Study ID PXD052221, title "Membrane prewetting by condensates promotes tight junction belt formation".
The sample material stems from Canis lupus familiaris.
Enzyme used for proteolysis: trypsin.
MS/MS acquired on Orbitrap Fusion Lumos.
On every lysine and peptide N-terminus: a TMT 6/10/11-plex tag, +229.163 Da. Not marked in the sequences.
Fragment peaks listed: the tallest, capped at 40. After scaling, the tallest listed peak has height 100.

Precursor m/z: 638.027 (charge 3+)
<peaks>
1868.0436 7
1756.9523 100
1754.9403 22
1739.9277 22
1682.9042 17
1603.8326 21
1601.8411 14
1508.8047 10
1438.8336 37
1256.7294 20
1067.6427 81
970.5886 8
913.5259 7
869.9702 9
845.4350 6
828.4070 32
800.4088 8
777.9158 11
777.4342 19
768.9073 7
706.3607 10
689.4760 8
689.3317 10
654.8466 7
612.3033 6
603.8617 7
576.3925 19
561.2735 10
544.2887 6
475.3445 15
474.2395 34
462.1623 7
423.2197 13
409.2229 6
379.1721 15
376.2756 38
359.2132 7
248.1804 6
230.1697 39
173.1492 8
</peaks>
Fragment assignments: y1 at 376.2756, y2 at 475.3445, y3 at 576.3925, y4 at 689.4760, y7 at 970.5886, y8 at 1067.6427, y11 at 1438.8336, y12 2+ at 777.4342, b1 at 359.2132, b2 at 474.2395, b3 at 561.2735, b4 at 689.3317, b5 at 845.4350, b5 2+ at 423.2197, b9 2+ at 612.3033, b12 2+ at 768.9073, y9-NH3 2+ at 603.8617, b5-NH3 at 828.4070, PGAH(+15.99) internal at 379.1721, tag ion at 230.1697
Possible identities:
1. EDSQRPGAH(+15.99)LTVK (40%)
2. EDSQRP(+15.99)GAHLTVK (30%)
3. other (30%)